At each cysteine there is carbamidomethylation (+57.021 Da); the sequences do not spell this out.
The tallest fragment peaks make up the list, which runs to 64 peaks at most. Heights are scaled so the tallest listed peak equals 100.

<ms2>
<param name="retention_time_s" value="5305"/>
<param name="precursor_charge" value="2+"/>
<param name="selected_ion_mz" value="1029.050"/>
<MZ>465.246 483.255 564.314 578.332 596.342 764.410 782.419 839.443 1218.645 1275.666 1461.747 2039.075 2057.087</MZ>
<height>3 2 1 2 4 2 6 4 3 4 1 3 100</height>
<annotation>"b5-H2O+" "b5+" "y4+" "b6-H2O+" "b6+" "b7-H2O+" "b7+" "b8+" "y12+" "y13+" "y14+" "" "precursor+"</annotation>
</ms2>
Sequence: GPQTVLWGPGASAGTILFER (confidence 90%)
Chemical formula: C94H145N25O27 | Calculated monoisotopic mass: 2056.0742 Da | Intensity explained: 98% | Order taken from the database: G1-V5, P9-I16, L17-R20

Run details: Septimatrevirus and Pbunavirus phages were isolated and characterized for host range against carbapenem-resistant Pseudomonas aeruginosa, cytotoxicity and cocktail stability. Proteomics was used to characterize a purified phage preparation (virion proteins); a single run is deposited. The peptides come from proteins digested with trypsin. Analysis was carried out on timsTOF HT.